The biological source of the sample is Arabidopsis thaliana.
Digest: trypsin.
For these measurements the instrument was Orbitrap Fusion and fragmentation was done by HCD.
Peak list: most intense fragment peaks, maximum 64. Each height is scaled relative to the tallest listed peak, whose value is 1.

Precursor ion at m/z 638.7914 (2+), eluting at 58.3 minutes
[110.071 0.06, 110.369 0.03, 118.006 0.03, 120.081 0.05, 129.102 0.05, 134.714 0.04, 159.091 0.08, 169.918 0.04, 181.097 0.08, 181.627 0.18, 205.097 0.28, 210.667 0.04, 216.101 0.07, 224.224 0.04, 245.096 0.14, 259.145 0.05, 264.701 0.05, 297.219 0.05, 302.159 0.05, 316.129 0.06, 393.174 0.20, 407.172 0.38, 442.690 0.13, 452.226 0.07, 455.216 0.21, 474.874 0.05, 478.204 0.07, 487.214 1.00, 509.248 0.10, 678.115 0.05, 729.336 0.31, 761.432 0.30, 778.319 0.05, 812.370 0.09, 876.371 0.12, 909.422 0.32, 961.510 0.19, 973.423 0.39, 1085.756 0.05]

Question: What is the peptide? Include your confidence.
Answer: FGVPM[Oxidation]GYGGPHAA 0.99

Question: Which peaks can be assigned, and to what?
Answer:
110.071 H immonium
120.081 F immonium
205.097 b2
245.096 int(PM[Oxidation])
452.226 y5
455.216 y10-CH4SO²⁺
487.214 y10²⁺
509.248 y6
729.336 y8
812.370 y9-CH4SO
876.371 y9
909.422 y10-CH4SO
973.423 y10